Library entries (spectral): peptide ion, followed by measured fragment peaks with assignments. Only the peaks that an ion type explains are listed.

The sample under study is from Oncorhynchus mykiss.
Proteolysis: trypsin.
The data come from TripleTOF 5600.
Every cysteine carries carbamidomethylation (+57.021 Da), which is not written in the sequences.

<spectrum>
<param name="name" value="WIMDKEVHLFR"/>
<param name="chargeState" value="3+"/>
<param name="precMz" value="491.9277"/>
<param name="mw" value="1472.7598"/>
<x>272.1740 322.1908 435.2760 464.7668 671.3989 786.3434 800.4396 928.5297 1174.5975 1287.6746 1473.7576</x>
<intensity>76 18 29 17 41 15 44 12 100 15 57</intensity>
<ann>"a2" "y2" "y3" "y7++" "y5" "b6-NH3" "y6" "y7" "y9" "y10" "p"</ann>
</spectrum>
Probability correct: 99%

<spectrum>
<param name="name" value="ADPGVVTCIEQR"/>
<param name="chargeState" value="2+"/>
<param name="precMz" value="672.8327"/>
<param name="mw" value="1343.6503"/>
<x>254.1501 353.2179 440.2181 579.8014 705.3243 806.3951 905.4390 1004.5181 1061.5436</x>
<intensity>47 28 39 70 31 94 100 31 24</intensity>
<ann>"int(PGV)" "int(PGVV)" "b5" "y10++" "y5" "y6" "y7" "y8" "y9"</ann>
</spectrum>
Probability correct: 99%

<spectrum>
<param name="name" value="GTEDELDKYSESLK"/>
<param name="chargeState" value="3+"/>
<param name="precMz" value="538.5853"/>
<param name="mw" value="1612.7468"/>
<x>476.2737 532.5876 563.3123 606.3130 663.8361 726.3657 728.3484 854.4518 1082.5740</x>
<intensity>27 30 45 20 25 25 100 20 15</intensity>
<ann>"y4" "p-H2O+++" "y5" "y10++" "y11++" "y6" "y12++" "y7" "y9"</ann>
</spectrum>
Probability correct: 90%

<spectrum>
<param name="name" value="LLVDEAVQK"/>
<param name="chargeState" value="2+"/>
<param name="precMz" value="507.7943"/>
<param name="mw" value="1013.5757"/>
<x>215.1039 227.1751 275.1709 316.1128 374.2370 415.1798 574.3185 689.3551 770.3969 788.4114 901.4928</x>
<intensity>2 22 4 9 8 11 9 34 6 100 19</intensity>
<ann>"int(VD)" "b2" "y2" "int(DEA)" "y3" "int(VDEA)" "y5" "y6" "y7-H2O" "y7" "y8"</ann>
</spectrum>
Probability correct: 99%